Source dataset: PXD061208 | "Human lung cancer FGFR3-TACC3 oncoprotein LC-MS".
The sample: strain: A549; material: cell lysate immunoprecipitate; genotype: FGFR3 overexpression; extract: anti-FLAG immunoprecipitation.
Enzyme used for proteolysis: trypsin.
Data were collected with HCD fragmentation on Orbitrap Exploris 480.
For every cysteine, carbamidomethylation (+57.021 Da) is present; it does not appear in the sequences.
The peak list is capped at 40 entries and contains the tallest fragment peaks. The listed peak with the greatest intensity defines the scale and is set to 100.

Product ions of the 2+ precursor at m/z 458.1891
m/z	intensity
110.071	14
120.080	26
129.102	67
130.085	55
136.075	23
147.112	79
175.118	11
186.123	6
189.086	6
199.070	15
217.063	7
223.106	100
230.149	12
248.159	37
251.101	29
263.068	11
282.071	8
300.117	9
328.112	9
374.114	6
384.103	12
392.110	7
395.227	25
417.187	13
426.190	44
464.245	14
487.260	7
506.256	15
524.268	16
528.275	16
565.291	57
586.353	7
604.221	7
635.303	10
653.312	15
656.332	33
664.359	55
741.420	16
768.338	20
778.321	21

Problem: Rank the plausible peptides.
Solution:
#1 M(+15.99)DEEFTK (prob. 99%)

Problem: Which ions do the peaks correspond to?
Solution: 147.11 (y1) | 129.10 (y1-18) | 130.09 (y1-17) | 426.19 (precursor-64^2) | 248.16 (y2) | 120.08 (imm F) | 395.23 (y3) | 768.34 (y6) | 524.27 (y4) | 199.07 (b2-64) | 653.31 (y5) | 506.26 (y4-18) | 230.15 (y2-18) | 263.07 (b2) | 635.30 (y5-18) | 328.11 (b3-64) | 392.11 (b3) | 604.22 (b5-64) | 374.11 (DEE internal)